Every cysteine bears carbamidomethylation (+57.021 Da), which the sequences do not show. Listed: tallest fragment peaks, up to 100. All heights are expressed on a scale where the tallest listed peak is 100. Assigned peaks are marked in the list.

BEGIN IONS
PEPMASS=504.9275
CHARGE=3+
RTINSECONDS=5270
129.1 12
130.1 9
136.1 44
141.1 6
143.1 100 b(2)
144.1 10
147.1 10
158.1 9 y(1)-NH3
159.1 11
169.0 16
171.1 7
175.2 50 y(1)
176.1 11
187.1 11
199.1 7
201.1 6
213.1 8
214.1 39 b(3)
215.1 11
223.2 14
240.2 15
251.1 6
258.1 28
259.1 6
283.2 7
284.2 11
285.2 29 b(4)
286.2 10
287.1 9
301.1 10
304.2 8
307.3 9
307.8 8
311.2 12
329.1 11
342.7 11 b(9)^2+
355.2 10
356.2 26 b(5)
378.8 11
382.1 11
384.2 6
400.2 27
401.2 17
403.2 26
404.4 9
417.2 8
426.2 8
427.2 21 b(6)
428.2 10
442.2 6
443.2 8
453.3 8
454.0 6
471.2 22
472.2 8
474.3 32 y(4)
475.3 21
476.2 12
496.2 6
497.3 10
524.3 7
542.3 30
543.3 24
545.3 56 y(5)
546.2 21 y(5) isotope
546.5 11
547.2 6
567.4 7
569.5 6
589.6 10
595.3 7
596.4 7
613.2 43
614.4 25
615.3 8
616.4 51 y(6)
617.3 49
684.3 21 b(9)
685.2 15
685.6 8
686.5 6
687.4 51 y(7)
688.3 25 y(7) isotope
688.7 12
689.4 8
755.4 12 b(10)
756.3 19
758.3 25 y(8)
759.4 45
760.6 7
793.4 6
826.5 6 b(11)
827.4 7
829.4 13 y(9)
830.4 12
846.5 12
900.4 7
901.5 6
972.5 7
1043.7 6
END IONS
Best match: AAAAAAAADAAAAAVEAR 95%
Calculated monoisotopic mass: 1511.7692 Da | Precursor mass error: -5.6 ppm | Backbone bonds with an ion: 12 of 17 | Protein's organism: Prymnesium parvum

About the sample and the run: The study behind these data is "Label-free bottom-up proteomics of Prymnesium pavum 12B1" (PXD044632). Sampled organism(s): Prymnesium parvum. Sample conditions: strain: 12B1; material: lyophilized cell pellet; extract: tryptic peptides (urea/SDS lysate). The protease here was trypsin. Fragmentation was carried out by HCD, with Orbitrap Fusion as the instrument. Expect fragment mass errors of up to 0.5 m/z.